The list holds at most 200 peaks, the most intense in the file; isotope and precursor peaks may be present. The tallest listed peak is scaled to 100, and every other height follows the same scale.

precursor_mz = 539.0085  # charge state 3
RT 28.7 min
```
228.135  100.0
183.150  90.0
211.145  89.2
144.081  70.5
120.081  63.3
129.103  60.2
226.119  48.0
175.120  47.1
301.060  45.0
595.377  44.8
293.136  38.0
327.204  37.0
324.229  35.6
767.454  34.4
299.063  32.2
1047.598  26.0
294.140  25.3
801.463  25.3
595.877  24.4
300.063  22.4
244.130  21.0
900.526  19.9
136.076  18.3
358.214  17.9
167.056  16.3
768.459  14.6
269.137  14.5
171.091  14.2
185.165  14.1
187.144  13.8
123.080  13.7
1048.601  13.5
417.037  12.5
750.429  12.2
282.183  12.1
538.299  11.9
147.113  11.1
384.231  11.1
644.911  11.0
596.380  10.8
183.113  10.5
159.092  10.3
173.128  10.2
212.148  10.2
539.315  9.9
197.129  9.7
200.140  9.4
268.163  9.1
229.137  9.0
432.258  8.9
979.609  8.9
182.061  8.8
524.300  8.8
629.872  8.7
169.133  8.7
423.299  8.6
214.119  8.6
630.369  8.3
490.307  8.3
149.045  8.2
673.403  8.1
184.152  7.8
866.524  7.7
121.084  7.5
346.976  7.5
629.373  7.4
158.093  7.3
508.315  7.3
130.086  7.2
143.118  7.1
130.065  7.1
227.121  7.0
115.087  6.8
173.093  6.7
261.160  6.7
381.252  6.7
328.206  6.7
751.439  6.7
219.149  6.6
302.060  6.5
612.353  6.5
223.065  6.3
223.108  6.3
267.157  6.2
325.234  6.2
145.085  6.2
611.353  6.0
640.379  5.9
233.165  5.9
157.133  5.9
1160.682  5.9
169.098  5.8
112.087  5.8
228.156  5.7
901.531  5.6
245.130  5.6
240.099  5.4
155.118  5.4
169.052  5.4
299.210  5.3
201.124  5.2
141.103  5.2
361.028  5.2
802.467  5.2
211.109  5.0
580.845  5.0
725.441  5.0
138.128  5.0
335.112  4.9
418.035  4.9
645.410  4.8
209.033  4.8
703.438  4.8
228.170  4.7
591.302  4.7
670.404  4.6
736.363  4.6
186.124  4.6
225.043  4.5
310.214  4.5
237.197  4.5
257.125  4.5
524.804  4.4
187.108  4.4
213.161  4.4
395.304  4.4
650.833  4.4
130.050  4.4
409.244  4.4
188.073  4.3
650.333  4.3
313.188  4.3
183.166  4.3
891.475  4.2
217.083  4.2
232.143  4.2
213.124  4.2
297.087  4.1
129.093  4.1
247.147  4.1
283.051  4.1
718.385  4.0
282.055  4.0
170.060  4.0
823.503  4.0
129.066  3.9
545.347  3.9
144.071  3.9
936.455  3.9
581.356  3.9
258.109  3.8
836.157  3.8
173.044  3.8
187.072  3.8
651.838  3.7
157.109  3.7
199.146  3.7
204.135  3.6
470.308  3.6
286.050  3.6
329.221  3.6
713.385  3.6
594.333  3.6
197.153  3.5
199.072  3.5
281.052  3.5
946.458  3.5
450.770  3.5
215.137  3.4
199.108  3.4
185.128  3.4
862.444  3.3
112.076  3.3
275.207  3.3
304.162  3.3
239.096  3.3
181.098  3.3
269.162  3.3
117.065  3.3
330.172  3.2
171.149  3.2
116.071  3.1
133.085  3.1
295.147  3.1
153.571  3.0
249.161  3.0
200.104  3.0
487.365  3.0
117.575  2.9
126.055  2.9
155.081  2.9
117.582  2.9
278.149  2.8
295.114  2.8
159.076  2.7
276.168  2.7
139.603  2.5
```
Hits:
* LNVVPIIVPPLRER	99%
Mods: none
Monoisotopic mass: 1613.9981 Da
Mass error: +3.4 ppm
Share of listed intensity explained: 25%
Cleavages seen: 9 of 13
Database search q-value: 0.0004
Species: Nitrospira moscoviensis
Measured neutral mass: 1614.004 Da
Residues the ladder does not order: L1-N2, P5-I6, P10-R12
Peak labels: y1 175.120, y2 304.162, y5 670.404, y6 767.454, y6++ 384.231, y7 866.524, y8 979.609, y8++ 490.307, y10++ 595.377, y11++ 644.911, b2 228.135, b3 327.204, y1-H2O 157.109, y1-NH3 158.093, y2-NH3++ 144.071, y6-NH3 750.429, b2-NH3 211.109, b4-NH3 409.244, a2 200.140, a3 299.210, internal VPI 310.214, internal NVV 313.188, internal PII 324.229, internal VPII 423.299, imm R-NH3 112.087, b2 iso1 229.137, internal PII iso1 325.234, b3 iso1 328.206, y10++ iso1 595.877, y10++ iso2 596.380, y11++ iso1 645.410, y6-NH3 iso1 751.439, y6 iso1 768.459
Likely also present: GSVIPLFVQQIKER, 3+, precursor 538.65. Ions: b3 244.130, y3 432.258, y5 673.403, y6 801.463, y7 900.526, y8 1047.598, y9 1160.682

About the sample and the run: The sample comes from Nitrospira moscoviensis. Conditions of this sample: strain: M-1; genome: NZ_CP011801.1; material: cells; medium: NOB mineral salts medium with nitrite; setting: membrane bioreactor, steady state; extract: membrane protein fraction (DDM solubilised). Digest: trypsin. Acquisition was done on Q Exactive.